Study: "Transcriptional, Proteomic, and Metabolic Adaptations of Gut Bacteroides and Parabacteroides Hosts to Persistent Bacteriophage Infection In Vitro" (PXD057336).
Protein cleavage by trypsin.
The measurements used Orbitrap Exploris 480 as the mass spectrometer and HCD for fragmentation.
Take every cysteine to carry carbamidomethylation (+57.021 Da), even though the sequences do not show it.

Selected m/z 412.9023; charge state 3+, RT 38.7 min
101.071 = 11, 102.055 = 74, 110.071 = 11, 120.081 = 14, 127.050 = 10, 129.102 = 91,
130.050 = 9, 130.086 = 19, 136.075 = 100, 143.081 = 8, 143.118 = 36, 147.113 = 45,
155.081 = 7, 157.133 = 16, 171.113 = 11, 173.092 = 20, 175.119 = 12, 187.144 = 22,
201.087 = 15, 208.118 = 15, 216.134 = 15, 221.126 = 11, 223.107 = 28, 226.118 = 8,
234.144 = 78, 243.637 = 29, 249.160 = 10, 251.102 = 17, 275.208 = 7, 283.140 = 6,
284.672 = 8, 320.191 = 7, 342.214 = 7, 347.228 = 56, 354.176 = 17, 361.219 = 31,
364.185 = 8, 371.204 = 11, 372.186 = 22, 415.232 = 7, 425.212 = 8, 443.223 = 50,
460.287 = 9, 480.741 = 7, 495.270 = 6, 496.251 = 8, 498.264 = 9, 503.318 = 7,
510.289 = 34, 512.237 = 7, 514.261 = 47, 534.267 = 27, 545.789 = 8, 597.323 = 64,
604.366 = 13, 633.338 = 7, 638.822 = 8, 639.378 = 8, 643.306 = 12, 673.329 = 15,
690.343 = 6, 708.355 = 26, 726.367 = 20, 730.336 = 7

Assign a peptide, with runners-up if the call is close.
{"DRVYVTDIKK": 0.99}

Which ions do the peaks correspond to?
129.102 = y1-H2O; 130.086 = y1-NH3; 136.075 = immonium Y; 147.113 = y1; 275.208 = y2; 354.176 = b3-NH3; 364.185 = internal YVT; 371.204 = b3; 425.212 = b7++; 503.318 = y4; 534.267 = b4; 604.366 = y5; 633.338 = b5
Likely interfering peptide: GDKAAAESYLSK/3 at m/z 413.88, with 234.144 = y2; 347.228 = y3; 372.186 = b4; 443.223 = b5; 510.289 = y4; 514.261 = b6; 597.323 = y5; 643.306 = b7; 726.367 = y6; 730.336 = b8